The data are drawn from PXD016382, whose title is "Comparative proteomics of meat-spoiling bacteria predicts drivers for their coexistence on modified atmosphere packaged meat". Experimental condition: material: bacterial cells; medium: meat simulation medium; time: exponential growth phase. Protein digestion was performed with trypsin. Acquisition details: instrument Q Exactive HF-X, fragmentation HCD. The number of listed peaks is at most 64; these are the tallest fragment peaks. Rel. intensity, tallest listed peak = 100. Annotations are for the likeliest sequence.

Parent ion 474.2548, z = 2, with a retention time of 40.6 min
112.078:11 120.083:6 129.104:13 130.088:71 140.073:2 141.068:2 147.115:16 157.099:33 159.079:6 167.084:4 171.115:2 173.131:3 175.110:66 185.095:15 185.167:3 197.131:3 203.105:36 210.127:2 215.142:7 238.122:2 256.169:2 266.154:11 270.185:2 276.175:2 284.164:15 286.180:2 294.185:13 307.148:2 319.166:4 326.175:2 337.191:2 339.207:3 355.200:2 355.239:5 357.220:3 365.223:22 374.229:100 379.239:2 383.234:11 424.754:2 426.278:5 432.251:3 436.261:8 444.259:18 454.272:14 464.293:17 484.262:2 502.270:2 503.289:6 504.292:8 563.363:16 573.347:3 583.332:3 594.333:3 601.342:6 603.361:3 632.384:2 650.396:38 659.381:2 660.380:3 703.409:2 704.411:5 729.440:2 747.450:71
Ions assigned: {"147.115": "y1", "307.148": "y2", "130.088": "y1-NH3", "159.079": "a2"}
Proposed peptide: ADVLEIC(+57.02)K (confidence 0.80)
Observed mass: 946.495 Da